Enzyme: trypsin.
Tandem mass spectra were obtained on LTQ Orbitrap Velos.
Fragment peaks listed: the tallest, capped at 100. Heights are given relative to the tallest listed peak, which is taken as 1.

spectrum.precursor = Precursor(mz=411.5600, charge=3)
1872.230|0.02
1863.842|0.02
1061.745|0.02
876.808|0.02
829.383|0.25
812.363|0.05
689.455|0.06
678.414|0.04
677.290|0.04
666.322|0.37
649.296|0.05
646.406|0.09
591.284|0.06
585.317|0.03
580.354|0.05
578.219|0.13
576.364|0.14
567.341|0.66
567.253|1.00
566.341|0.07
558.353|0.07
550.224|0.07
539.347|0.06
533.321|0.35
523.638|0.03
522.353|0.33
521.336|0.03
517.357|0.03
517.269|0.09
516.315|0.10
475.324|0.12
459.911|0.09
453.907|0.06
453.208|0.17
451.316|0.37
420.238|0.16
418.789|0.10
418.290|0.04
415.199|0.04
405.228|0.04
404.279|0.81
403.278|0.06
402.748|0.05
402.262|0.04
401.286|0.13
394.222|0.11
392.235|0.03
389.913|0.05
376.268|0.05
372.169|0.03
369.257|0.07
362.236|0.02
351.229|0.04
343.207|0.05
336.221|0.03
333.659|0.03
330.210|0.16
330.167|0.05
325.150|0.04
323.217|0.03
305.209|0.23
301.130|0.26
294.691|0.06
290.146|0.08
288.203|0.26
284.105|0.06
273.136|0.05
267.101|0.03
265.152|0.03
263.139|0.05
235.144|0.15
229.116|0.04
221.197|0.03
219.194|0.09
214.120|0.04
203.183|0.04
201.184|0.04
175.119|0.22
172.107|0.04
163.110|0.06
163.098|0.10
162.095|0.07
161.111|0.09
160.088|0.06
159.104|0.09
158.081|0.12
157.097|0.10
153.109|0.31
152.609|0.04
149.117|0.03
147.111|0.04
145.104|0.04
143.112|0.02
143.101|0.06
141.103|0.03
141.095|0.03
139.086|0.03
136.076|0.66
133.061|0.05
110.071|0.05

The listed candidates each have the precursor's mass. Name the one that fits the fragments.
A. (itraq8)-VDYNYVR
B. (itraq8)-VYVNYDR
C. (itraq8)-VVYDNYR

B ((itraq8)-VYVNYDR).

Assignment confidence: secure, 99%
Fragment assignments:
- 567.253: y4
- 404.279: b1
- 136.076: imm Y
- 567.341: b2
- 666.322: y5
- 829.383: y6
- 175.119: y1
- 453.208: y3
- 235.144: int YV-CO
- 290.146: y2
- 550.224: y4-NH3
- 539.347: a2
- 812.363: y6-NH3
- 263.139: int YV
- 649.296: y5-NH3
- 415.199: y6++
- 325.150: y5-NH3++
- 214.120: int VN
- 333.659: y5++